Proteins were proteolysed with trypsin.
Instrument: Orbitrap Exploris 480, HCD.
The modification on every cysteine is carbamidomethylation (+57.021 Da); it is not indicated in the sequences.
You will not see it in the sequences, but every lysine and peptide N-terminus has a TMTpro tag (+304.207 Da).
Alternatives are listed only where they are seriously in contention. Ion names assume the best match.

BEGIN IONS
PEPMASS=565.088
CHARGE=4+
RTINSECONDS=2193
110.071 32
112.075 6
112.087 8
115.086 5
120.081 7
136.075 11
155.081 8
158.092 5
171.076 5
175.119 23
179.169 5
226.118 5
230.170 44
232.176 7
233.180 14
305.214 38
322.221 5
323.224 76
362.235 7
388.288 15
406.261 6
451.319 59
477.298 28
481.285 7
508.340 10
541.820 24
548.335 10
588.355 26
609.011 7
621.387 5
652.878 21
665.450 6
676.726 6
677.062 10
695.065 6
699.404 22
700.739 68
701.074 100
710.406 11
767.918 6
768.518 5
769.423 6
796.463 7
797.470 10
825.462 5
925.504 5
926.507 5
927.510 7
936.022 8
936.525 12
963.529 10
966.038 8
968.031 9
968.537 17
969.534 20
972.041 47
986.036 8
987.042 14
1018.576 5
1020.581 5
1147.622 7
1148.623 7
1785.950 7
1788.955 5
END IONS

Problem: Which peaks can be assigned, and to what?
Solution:
* 451.319 = y1
* 665.450 = y3
* 588.355 = y7++
* 652.878 = y8++
* 406.261 = b1
* 477.298 = b3++
* 541.820 = b4++
* 112.087 = Imm-R-NH3
* 305.214 = intact tag

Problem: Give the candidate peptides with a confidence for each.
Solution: {"TKDEPQRETLK": 0.99}

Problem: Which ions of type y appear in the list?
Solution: y1, y3, y7 and y8.

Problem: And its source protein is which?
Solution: CD9 antigen (CD9, P21926), residues 134 to 144.

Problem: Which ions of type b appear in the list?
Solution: b1, b3 and b4.